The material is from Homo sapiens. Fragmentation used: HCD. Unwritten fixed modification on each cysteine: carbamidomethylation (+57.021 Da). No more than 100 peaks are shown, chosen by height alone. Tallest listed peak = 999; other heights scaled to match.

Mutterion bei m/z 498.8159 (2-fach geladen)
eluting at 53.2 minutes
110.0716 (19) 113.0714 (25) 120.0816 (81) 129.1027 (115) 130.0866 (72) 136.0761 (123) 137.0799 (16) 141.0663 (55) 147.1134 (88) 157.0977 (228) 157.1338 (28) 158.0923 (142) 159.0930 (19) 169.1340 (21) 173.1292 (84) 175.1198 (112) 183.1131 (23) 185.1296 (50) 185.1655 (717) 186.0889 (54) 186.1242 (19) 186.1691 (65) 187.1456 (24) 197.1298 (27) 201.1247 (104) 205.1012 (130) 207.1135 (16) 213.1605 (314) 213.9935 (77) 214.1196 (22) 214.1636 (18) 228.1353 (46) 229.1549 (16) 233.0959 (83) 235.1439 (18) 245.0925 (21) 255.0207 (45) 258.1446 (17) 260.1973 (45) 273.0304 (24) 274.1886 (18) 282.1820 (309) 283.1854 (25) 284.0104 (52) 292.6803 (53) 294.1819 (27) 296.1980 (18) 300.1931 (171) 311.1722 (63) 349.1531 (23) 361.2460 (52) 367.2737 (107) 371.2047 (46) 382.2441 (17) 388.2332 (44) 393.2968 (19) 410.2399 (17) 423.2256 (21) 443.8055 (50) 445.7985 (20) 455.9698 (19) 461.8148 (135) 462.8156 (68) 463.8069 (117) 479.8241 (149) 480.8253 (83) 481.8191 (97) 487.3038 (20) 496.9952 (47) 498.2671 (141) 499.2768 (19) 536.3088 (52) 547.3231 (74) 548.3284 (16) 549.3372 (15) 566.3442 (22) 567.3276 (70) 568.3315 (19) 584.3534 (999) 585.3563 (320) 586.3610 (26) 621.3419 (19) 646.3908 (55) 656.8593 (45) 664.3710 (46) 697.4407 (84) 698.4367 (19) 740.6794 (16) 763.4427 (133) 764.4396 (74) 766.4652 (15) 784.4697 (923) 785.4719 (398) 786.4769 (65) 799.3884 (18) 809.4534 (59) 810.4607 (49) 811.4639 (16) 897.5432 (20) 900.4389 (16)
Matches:
1. VLSLPVNVR	99%
Theoretical neutral mass: 995.6128 Da; Error: +4.5 ppm; Backbone bonds with an ion: 7 of 8; Species: Homo sapiens; Precursor neutral mass: 995.617 Da
Ions assigned: [(158.0923, "y1-NH3"), (169.1340, "PV-CO internal"), (173.1292, "LS-CO internal"), (175.1198, "y1"), (183.1131, "LS-H2O internal"), (185.1655, "a2"), (186.1242, "VN-CO internal"), (186.1691, "a2 isotope"), (197.1298, "PV internal"), (201.1247, "LS internal"), (213.1605, "b2"), (214.1196, "VN internal"), (214.1636, "b2 isotope"), (274.1886, "y2"), (282.1820, "b3-H2O"), (283.1854, "b3-H2O isotope"), (292.6803, "y5++"), (300.1931, "b3"), (311.1722, "PVN internal"), (371.2047, "y3-NH3"), (388.2332, "y3"), (410.2399, "PVNV internal"), (487.3038, "y4"), (567.3276, "y5-NH3"), (568.3315, "y5-NH3 isotope"), (584.3534, "y5"), (585.3563, "y5 isotope"), (586.3610, "y5 2nd isotope"), (697.4407, "y6"), (766.4652, "y7-H2O"), (784.4697, "y7"), (785.4719, "y7 isotope"), (786.4769, "y7 2nd isotope")]